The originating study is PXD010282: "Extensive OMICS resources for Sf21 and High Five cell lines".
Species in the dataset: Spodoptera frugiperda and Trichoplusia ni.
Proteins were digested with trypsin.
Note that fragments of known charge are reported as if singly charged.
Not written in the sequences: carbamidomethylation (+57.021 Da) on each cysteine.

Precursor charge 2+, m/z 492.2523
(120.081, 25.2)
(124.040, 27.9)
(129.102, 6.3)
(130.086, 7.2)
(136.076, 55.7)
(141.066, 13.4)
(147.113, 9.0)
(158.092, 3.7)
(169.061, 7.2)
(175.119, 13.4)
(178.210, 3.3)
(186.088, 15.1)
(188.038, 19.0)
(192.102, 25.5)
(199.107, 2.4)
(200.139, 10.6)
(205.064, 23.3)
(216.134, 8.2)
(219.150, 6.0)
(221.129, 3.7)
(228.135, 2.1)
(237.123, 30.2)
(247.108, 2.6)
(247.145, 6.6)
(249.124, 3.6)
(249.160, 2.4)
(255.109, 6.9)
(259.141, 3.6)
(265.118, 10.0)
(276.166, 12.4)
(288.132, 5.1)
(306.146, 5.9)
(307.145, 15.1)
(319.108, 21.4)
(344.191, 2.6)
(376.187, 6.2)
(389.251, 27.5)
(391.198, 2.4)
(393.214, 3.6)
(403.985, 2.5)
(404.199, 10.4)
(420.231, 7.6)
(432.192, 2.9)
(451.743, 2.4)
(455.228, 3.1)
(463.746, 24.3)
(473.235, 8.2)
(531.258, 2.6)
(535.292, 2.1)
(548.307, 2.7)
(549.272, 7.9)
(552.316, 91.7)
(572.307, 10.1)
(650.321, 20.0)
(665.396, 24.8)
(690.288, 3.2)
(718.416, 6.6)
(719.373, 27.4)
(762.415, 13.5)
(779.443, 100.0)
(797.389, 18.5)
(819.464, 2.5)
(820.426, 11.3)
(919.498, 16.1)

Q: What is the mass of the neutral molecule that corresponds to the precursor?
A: The expression (m/z − 1.00728) × 2 evaluates to 982.490 Da.

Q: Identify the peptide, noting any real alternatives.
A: GM[Oxidation]NIYLTR (99%)

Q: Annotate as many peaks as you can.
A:
m/z 175.119: y1
m/z 276.166: y2
m/z 389.251: y3
m/z 552.316: y4
m/z 665.396: y5
m/z 779.443: y6
m/z 463.746: y7++
m/z 205.064: b2
m/z 319.108: b3
m/z 432.192: b4
m/z 158.092: y1-NH3
m/z 259.141: y2-NH3
m/z 535.292: y4-NH3
m/z 762.415: y6-NH3
m/z 455.228: y7-NH3++
m/z 141.066: b2-CH4SO
m/z 255.109: b3-CH4SO
m/z 531.258: b5-CH4SO
m/z 404.199: a4
m/z 200.139: internal-NI-CO
m/z 228.135: internal-NI
m/z 391.198: internal-NIY
m/z 136.076: imm(Y)

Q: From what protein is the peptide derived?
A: Aminopeptidase (LOC118272319, A0A9R0DLI3, Spodoptera frugiperda), residues 499 to 506 (shared; other genes: 2).

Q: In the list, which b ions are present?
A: b2, b3 and b4.